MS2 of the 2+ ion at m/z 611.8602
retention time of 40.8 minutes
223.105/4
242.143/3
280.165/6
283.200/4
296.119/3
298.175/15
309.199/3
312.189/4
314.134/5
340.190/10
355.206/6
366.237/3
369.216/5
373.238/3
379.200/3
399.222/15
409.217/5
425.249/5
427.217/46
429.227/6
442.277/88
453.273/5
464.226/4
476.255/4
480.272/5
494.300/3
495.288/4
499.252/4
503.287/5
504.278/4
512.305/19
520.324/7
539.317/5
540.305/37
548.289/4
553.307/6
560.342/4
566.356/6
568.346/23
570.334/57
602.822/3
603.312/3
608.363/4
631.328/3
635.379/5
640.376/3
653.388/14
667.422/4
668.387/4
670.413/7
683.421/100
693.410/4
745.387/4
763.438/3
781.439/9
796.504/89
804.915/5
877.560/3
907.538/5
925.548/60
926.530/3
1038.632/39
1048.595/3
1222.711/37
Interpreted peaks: 280.165 is b3-H2O, 298.175 is b3, 399.222 is a4, 425.249 is y4-NH3, 427.217 is b4, 442.277 is y4, 453.273 is int PLEI, 512.305 is a5, 540.305 is b5, 553.307 is y5-NH3, 566.356 is int PLEIL, 568.346 is y10++, 570.334 is y5, 635.379 is b6-H2O, 653.388 is b6, 683.421 is y6, 763.438 is b7-H2O, 781.439 is b7, 796.504 is y7, 907.538 is y8-H2O, 925.548 is y8, 1038.632 is y9, 1048.595 is b10, 1222.711 is prec
Rank 1: SPLEILQPLGR
Probability: 99%
Mods: none
Elemental formula: C55H95N15O16
Precursor error: -1.9 ppm
Share of listed intensity explained: 80%
Bond coverage: 8 of 10
Observed mass: 1221.706 Da

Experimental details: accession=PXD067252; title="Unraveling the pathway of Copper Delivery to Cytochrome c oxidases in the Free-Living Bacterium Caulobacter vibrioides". Taxon: Caulobacter vibrioides NA1000. Experimental condition: strain: NA1000; material: whole cells. Enzymatic digestion was performed using trypsin. Instrument = timsTOF Pro.